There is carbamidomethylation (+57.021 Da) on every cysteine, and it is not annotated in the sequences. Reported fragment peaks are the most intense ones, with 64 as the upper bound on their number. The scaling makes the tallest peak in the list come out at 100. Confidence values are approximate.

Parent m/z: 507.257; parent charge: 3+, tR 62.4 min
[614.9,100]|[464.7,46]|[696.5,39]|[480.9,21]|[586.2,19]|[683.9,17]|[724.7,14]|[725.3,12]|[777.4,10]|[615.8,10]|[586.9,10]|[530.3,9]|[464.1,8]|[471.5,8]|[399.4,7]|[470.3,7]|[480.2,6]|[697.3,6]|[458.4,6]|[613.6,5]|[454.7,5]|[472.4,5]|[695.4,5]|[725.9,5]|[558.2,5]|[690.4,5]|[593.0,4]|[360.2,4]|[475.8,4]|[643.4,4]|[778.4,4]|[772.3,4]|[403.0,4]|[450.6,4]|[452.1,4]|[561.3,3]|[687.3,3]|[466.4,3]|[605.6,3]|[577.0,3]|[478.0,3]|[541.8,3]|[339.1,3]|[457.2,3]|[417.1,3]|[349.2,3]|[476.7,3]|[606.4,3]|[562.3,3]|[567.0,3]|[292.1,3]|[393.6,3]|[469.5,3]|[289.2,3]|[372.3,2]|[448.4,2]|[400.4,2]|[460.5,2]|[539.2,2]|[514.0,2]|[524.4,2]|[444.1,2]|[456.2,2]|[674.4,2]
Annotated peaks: [(470.3, "y4"), (690.4, "y6 +GY"), (777.4, "y7 +S"), (586.2, "y11++"), (614.9, "y12++ +G"), (696.5, "y13++ +Y"), (464.7, "y13+++"), (724.7, "y14++ +G"), (292.1, "b3 +AGY"), (349.2, "b4 +G"), (778.4, "y7 isotope")]
Sequence: AGYGGSHISGYATLR[Label:13C(6)15N(4)] (confidence 0.99)
Modifications: a heavy SILAC label on R15; Theoretical neutral mass: 1518.7455 Da; Explained intensity: 50%; Backbone bonds with an ion: 7 of 14; Measured neutral mass: 1518.749 Da

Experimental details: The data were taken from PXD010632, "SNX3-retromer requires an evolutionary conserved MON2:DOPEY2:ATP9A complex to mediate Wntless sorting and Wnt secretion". Origin (species): Homo sapiens. Recorded for this sample: strain: RPE-1; material: cell lysate; extract: GFP nanotrap immunoprecipitation; silac channels: GFP (light), GFP-SNX3 (medium), GFP-SNX12 (heavy). Proteolysis: trypsin. Measured on LTQ Orbitrap Velos (CID). Fragment masses are of low resolution, good to about 0.5 m/z.